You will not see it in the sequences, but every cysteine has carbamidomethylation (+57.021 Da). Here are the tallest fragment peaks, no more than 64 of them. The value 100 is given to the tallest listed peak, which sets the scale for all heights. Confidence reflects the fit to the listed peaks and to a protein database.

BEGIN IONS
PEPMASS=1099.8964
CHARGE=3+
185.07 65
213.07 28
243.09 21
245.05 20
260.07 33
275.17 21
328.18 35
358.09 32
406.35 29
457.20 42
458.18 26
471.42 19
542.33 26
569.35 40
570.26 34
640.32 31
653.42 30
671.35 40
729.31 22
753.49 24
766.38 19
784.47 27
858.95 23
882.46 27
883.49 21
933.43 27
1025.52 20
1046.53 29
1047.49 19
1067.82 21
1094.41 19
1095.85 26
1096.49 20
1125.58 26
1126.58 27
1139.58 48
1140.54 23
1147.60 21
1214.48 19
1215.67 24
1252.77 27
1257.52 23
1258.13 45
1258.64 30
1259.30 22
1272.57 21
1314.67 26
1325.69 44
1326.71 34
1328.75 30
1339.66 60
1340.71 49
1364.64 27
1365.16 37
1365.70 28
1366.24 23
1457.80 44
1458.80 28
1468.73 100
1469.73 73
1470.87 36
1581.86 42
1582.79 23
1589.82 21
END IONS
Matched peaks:
y2	275.17
y3	406.35
y4	569.35
y5	640.32
y6	753.49
y7	882.46
y8	1025.52
y9	1139.58
y10	1252.77
y11	1339.66
y12	1468.73
y13	1581.86
y20²⁺	1214.48
y21²⁺	1257.52
y22²⁺	1314.67
y23²⁺	1364.64
b2	213.07
b3	328.18
b4	457.20
b6	671.35
b7	784.47
b11	1215.67
b12	1328.75
b13	1457.80
b13²⁺	729.31
b15²⁺	858.95
b6-H2O	653.42
b7-H2O	766.38
a2	185.07
a5	542.33
y9 13C	1140.54
y11 13C	1340.71
b13 13C	1458.80
y12 13C	1469.73
y13 13C	1582.79
Putative peptide: VLDELTLSKTDLEMQIESLNE[Methyl]ELAYMKK, probability 75%; or VLDELTLSKTDLEMQIESLNEE[Methyl]LAYMKK, probability 10%; or something else, probability 15%
From protein: Keratin, type I cytoskeletal 13 (KRT13, P13646); Position in protein: 214-241; Organism: Homo sapiens; Precursor neutral mass: 3296.667 Da

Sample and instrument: Organism: Homo sapiens. Pilot clinical proteomics study testing whether proteins measured in residual ThinPrep cervical cytology samples (notably MCM3 and EVPL) can discriminate women with no lesion (NILM), ASC-US and low-grade lesion or worse (≥LSIL). These runs are the label-free DDA shotgun analyses of individual patient ThinPrep samples, measured in monthly batches on two Orbitrap instruments; targeted PRM was used for quantification. Sample conditions: material: cervical cytology cells (ThinPrep liquid-based sample); method: Orbitrap Fusion, DDA. Protein digestion was performed with trypsin. Fragment m/z values are accurate only to about 0.5.